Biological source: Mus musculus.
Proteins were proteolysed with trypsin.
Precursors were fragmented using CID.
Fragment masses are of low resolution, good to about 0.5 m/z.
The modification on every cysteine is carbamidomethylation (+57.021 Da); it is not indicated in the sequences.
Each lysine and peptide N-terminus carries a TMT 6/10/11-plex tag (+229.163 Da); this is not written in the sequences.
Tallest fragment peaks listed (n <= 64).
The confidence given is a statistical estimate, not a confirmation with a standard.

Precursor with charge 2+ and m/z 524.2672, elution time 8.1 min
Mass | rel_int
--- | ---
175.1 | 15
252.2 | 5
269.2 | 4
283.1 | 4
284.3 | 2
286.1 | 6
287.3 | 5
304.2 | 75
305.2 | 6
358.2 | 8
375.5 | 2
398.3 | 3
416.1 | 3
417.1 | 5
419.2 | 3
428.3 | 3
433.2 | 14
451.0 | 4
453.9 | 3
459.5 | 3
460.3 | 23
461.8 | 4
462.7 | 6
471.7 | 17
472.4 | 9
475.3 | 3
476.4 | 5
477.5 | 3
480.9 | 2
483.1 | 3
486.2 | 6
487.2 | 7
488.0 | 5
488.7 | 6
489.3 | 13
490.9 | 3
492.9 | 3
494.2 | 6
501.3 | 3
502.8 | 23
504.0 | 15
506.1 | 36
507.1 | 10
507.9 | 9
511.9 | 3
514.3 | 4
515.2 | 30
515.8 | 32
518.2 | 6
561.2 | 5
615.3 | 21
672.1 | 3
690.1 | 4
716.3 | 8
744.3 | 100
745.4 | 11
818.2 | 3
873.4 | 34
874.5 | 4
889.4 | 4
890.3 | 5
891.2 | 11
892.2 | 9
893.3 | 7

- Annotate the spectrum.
  175.1 -> y_1, 286.1 -> y_2-H2O, 304.2 -> y_2, 358.2 -> b_1, 487.2 -> b_2, 515.2 -> prec-H2O++, 561.2 -> y_5, 744.3 -> b_5, 745.4 -> b_5 isotope, 873.4 -> b_6, 874.5 -> b_6 isotope

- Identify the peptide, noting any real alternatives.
  QEEGAER - strong, 90%

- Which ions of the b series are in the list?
  b1, b2, b5 and b6.

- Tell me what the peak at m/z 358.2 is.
  The peak at m/z 358.2 comes from b_1, that is, the first residue (Q), charge 1+.